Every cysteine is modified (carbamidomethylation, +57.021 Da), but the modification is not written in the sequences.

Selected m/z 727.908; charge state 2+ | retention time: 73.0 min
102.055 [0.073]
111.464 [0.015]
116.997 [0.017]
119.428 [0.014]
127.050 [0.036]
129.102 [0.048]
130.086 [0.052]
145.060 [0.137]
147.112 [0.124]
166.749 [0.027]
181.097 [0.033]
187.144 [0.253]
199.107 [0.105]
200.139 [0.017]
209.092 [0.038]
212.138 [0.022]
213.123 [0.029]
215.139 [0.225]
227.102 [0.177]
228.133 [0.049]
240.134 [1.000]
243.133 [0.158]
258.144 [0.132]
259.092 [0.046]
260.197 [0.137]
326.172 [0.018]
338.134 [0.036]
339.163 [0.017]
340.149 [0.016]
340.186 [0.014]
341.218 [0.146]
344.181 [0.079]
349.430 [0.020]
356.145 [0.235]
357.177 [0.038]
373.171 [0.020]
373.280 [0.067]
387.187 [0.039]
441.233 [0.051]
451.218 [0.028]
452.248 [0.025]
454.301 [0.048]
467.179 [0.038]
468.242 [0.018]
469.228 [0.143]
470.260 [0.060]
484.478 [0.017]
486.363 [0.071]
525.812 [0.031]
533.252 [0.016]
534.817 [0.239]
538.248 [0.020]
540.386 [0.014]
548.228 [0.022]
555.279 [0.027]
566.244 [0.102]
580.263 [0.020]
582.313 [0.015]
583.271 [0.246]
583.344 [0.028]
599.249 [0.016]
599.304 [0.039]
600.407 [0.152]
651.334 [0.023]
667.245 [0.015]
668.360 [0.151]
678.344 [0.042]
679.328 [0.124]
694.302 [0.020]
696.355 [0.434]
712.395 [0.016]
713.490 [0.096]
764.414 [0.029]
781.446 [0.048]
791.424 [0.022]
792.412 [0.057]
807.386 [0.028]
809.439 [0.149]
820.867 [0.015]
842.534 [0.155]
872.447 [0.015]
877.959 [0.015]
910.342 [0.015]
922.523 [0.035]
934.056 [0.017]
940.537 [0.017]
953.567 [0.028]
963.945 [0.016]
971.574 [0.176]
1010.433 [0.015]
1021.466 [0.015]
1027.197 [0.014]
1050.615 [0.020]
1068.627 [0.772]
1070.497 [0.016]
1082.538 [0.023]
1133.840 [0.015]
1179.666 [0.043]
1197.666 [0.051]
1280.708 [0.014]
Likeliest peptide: (+43.01)-TLEPEELNLILK - 0.99
Modifications: carbamylation on the N-terminus; Calculated monoisotopic mass: 1453.8028 Da; Explained intensity: 74%; Backbone bonds with an ion: 11 of 11; Source protein: Sulfotransferase 2A1 (SULT2A1, Q06520); Location: 205-216; Organism: Homo sapiens; Neutral mass: 1453.801 Da; Order not shown by the fragments: none
Assigned peaks:
y1 147.112
y2 260.197
y3 373.280
y4 486.363
y5 600.407
y6 713.490
y7 842.534
y8 971.574
y9 1068.627
y9^2+ 534.817
y10 1197.666
b1 145.060
b2 258.144
b3 387.187
b9 1082.538
y1-H2O 129.102
y1-NH3 130.086
y8-H2O 953.567
y9-H2O 1050.615
y9-H2O^2+ 525.812
y10-H2O 1179.666
b2-H2O 240.134
internal-EP-CO 199.107
internal-LN-CO 200.139
internal-EP-H2O 209.092
internal-LE-CO 215.139
internal-EP 227.102
internal-LN 228.133
internal-LE 243.133
internal-EE 259.092
internal-EPE-H2O 338.134
internal-ELN-H2O 339.163
internal-LEP 340.186
internal-LNL 341.218
internal-EPE 356.145
internal-ELN 357.177
internal-LNLI 454.301
internal-LEPE 469.228
internal-ELNL 470.260
internal-PEELN 583.271
internal-PEELNL 696.355
imm E 102.055

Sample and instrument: Sample organism: Homo sapiens. Conditions of this sample: clinical group: histologically normal; time: adult; material: liver; extract: basic reversed-phase peptide fractionation; method: basic reversed-phase fractionation, LTQ Orbitrap Velos; fraction: 11. Proteins were proteolysed with trypsin. How were the ions fragmented? By HCD.